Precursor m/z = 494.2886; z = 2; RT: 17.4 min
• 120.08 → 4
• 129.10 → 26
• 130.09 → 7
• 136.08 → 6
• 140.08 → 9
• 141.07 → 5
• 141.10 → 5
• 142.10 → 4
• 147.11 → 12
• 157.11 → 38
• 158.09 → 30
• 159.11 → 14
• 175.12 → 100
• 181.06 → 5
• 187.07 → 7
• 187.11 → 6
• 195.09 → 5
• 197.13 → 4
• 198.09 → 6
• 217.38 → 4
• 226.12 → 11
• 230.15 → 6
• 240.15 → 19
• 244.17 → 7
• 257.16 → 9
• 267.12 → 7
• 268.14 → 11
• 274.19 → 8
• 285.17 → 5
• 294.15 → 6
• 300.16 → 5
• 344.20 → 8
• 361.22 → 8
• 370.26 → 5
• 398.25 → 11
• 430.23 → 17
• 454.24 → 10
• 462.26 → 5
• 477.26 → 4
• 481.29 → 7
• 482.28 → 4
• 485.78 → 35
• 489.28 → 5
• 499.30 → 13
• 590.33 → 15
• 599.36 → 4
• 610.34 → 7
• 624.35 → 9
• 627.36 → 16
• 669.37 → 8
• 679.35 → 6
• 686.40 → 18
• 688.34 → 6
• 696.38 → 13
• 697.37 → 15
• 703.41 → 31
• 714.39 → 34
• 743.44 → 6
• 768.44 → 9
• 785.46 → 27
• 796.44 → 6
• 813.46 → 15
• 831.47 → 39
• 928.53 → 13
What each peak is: y1 (175.12), y2 (274.19), y3 (361.22), y4 (489.28), y5 (590.33), y6 (703.41), y7 (831.47), b2 (285.17), b3 (398.25), b4 (499.30), b5 (627.36), b6 (714.39), b7 (813.46), y1-H2O (157.11), y1-NH3 (158.09), y2-NH3 (257.16), y3-NH3 (344.20), b2-NH3 (268.14), b4-H2O (481.29), b5-NH3 (610.34), b6-H2O (696.38), b6-NH3 (697.37), b7-NH3 (796.44), a3 (370.26), a5 (599.36), a6 (686.40), a7 (785.46), prec-NH3 2+ (485.78), int(SV-CO) (159.11), int(SV) (187.11), int(LTQS) (430.23)
Putative peptide: RQLTQSVR
Confidence: very high, 99%
Modifications: none
Mass error: +0.5 ppm
Bonds covered: 7 of 7
Protein match: Ribonuclease E (rne, B4ETC0)
Neutral mass: 986.563 Da
Order taken from the database: none

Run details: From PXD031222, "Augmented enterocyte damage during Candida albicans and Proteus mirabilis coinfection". The study covers Candida albicans and Proteus mirabilis HI4320. Sample conditions: strain: HI4320; medium: KBM cell culture medium; treatment: none (unconditioned medium); time: 5 h. Enzymatic digestion was performed using trypsin. The instrument used was Q Exactive HF.